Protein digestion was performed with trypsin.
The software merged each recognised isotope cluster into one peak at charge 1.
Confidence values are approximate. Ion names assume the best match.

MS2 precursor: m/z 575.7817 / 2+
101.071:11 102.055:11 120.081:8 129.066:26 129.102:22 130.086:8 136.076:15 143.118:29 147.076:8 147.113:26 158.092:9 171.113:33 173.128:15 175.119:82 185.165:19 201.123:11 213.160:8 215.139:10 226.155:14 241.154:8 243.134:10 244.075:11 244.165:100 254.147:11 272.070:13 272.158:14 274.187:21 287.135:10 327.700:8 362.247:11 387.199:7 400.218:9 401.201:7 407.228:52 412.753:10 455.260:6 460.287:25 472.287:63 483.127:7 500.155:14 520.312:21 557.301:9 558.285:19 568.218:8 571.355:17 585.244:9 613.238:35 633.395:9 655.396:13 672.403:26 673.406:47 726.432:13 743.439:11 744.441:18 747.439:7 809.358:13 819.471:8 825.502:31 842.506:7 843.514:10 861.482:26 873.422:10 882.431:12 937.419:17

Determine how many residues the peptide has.
Peptide length = 9 residues.

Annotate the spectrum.
y_1 (147.113); y_2 (244.165); y_3 (407.228); y_4 (520.312); y_5 (633.395); y_6 (747.439); y_7 (861.482); y_1-H2O (129.102); y_1-NH3 (130.086); y_2-H2O (226.155); b_2-H2O (272.070); b_4-H2O (500.155); b_5-H2O (613.238); a_1 (102.055); internal-NNIL (455.260); imm(Y) (136.076)

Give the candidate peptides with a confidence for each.
EC(+57.02)NNILYPK
Conf.: secure, 99%

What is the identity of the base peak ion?
m/z 244.165, ion y_2, the last 2 residues (PK), charge 1+.

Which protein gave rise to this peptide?
DNA-directed RNA polymerase subunit (LOC104246154, A0A1U7YE40, Nicotiana sylvestris), residues 9 to 17.

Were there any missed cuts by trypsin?
No site was missed.